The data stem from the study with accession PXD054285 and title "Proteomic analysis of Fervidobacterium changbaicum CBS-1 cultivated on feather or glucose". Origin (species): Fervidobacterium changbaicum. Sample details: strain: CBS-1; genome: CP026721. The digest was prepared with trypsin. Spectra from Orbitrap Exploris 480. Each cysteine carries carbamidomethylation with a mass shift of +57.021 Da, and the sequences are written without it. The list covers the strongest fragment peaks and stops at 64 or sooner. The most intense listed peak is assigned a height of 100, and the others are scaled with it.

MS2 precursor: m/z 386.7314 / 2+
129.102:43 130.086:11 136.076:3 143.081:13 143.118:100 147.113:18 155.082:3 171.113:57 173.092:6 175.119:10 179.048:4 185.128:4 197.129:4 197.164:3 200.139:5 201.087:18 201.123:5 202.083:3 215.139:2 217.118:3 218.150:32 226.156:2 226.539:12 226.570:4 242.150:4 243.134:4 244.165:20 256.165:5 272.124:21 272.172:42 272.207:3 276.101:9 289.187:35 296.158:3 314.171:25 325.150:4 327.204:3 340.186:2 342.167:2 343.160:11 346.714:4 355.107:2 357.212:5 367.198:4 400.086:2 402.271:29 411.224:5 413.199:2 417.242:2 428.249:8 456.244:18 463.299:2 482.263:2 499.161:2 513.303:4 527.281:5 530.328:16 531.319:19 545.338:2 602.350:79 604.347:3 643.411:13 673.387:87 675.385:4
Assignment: VAAELAAK
Conf.: confident
Other possibilities: n/a
Mods: none
Elemental formula: C34H61N9O11
Calculated monoisotopic mass: 771.4491 Da
Precursor error: -1.0 ppm
Bond coverage: 7 of 7
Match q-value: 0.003
Neutral mass: 771.448 Da
Peak identities: [(129.102, "y1-H2O+"), (130.086, "y1-NH3+"), (143.081, "int. AA"), (143.118, "a2+"), (147.113, "y1+"), (171.113, "b2+"), (173.092, "int. AE-CO"), (185.128, "int. LA"), (200.139, "y2-H2O+"), (201.087, "int. AE"), (201.123, "y2-NH3+"), (215.139, "int. EL-CO"), (218.150, "y2+"), (242.150, "b3+"), (243.134, "int. EL"), (256.165, "int. LAA"), (272.124, "int. AAE"), (289.187, "y3+"), (296.158, "int. AEL-H2O"), (314.171, "int. AEL"), (402.271, "y4+"), (513.303, "y5-H2O+"), (531.319, "y5+"), (602.350, "y6+"), (673.387, "y7+")]